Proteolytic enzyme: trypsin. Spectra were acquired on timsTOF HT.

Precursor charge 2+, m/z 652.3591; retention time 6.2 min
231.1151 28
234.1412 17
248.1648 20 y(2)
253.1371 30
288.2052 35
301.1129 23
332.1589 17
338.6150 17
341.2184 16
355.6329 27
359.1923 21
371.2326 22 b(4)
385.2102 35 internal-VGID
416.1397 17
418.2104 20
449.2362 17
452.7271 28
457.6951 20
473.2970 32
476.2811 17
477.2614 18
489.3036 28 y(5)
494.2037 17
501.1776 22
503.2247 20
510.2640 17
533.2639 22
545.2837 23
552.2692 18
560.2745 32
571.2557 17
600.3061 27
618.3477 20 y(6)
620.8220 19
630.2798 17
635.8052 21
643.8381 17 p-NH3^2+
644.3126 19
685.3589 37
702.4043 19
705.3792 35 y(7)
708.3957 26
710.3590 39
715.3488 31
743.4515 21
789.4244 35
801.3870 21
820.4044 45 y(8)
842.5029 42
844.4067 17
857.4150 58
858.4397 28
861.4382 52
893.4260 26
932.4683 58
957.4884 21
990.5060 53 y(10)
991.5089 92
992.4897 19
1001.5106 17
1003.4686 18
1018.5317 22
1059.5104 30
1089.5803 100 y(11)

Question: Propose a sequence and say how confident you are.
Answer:
1) ITVGIDSEGAITK [99%]

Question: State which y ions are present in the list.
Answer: y2, y5, y6, y7, y8, y10 and y11.